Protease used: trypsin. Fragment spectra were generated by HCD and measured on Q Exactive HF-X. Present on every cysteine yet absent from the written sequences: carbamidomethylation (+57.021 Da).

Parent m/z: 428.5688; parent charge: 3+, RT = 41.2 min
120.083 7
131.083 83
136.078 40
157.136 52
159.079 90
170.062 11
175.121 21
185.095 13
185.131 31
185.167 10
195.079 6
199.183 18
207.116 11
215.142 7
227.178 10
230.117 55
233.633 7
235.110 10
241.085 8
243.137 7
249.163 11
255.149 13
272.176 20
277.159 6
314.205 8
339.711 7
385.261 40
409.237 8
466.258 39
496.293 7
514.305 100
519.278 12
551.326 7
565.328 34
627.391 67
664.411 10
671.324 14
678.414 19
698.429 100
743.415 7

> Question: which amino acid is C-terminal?
R (arginine).

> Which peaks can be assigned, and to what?
136.078 is imm(Y) | 466.258 is y4 | 565.328 is y5 | 175.121 is y1 | 678.414 is y6 | 241.085 is b2-18 | 409.237 is y3 | 339.711 is y6^2 | 233.633 is y4^2

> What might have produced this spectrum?
EEAYILVGPHR
Certainty: 95%
Not ruled out: nothing close
Likely also present: SAALELPR (2+, m/z 428.75): 159.079 is b2 | 230.117 is b3 | 272.176 is y2 | 385.261 is y3 | 514.305 is y4 | 627.391 is y5 | 698.429 is y6